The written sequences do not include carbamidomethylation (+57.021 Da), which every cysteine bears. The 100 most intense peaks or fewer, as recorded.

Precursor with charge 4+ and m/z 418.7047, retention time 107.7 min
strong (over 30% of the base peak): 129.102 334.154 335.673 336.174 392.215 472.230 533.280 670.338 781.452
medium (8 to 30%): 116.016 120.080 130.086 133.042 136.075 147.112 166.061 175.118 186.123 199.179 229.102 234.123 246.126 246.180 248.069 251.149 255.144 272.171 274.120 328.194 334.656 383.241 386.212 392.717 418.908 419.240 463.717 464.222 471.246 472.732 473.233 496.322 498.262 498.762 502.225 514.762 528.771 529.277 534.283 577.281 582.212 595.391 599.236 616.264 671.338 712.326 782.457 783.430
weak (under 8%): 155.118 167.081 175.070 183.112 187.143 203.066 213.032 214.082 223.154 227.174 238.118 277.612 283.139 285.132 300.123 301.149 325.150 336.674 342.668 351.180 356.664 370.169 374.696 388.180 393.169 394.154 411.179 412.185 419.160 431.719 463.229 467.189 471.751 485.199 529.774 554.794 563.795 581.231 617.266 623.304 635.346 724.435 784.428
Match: GKDSNNLCLHFNPR
Conf.: 99%
Modifications: only the fixed ones
Share of listed intensity explained: 62%
Taxon: Homo sapiens
Measured neutral mass: 1670.790 Da
Order not fixed by the main ion series: G1-K2
Ion assignments: 175.12 = y1+; 272.17 = y2+; 386.21 = y3+; 533.28 = y4+; 670.34 = y5+; 335.67 = y5++; 392.22 = y6++; 472.23 = y7++; 528.77 = y8++; 186.12 = b2+; 301.15 = b3+; 388.18 = b4+; 502.23 = b5+; 616.26 = b6+; 255.14 = y2-NH3+; 463.72 = y7-NH3++; 577.28 = y9-NH3++; 283.14 = b3-H2O+; 370.17 = b4-H2O+; 485.20 = b5-NH3+; 599.24 = b6-NH3+; 300.12 = b6-NH3++; 712.33 = b7-NH3+; 356.66 = b7-NH3++; 175.07 = int. DS-CO; 203.07 = int. DS; 223.15 = int. LH-CO; 246.13 = int. LC-CO; 251.15 = int. LH; 274.12 = int. LC; 285.13 = int. HF; 411.18 = int. CLH; 120.08 = imm. F; 133.04 = imm. C(cam); 336.17 = y5++ isotope; 336.67 = y5++ 2nd isotope; 392.72 = y6++ isotope; 412.19 = int. CLH isotope; 464.22 = y7-NH3++ isotope; 472.73 = y7++ isotope; 473.23 = y7++ 2nd isotope; 529.28 = y8++ isotope; 529.77 = y8++ 2nd isotope; 534.28 = y4+ isotope; 617.27 = b6+ isotope; 671.34 = y5+ isotope

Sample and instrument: Species sampled: Homo sapiens. Sample conditions: material: glioblastoma cell line cells. Peptide fragmentation: HCD.